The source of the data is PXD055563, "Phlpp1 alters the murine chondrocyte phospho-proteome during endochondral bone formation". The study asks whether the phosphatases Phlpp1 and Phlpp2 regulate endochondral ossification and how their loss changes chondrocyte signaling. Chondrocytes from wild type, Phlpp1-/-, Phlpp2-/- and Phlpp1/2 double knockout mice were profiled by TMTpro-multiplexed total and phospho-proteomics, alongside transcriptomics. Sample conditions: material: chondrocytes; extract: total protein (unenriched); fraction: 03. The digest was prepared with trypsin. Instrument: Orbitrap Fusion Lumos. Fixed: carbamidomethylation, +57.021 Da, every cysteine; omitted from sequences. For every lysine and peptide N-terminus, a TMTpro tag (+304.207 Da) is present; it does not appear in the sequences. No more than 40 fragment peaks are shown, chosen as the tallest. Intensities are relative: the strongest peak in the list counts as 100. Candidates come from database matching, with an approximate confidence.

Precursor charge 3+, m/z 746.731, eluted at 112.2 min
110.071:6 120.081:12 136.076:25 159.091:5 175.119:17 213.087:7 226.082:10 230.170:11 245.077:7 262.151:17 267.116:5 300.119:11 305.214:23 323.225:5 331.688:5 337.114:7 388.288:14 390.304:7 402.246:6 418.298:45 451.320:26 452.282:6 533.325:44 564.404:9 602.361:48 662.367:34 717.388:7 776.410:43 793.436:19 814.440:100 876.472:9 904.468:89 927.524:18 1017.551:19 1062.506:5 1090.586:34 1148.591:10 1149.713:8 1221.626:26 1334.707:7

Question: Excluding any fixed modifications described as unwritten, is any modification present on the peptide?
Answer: No reportable modification.

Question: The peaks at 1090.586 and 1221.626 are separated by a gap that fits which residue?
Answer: Spacing 131.040 -> methionine (M), residue mass 131.040.

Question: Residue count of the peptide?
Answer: Its length is 17 residues.

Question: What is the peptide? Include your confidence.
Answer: IDENQLMYLPDSIGGLR
Estimated probability: 99%

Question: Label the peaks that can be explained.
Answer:
m/z 136.076: Imm-Y
m/z 175.119: y1
m/z 213.087: internal PD
m/z 245.077: internal DE
m/z 300.119: internal PDS
m/z 305.214: tag ion
m/z 390.304: a1
m/z 402.246: y4
m/z 418.298: b1
m/z 533.325: b2
m/z 602.361: y6
m/z 662.367: b3
m/z 717.388: y7
m/z 776.410: b4
m/z 814.440: y8
m/z 876.472: a5
m/z 904.468: b5
m/z 927.524: y9
m/z 1017.551: b6
m/z 1090.586: y10
m/z 1148.591: b7
m/z 1221.626: y11
m/z 1334.707: y12

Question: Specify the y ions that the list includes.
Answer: y1, y4, y6, y7, y8, y9, y10, y11 and y12.

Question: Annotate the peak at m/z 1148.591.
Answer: m/z 1148.591 is labelled b7, which refers to the first 7 residues (IDENQLM), charge 1+.

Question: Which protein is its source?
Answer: Erbin (Erbin, Q80TH2), residues 283 to 299.

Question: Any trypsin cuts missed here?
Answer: None were missed.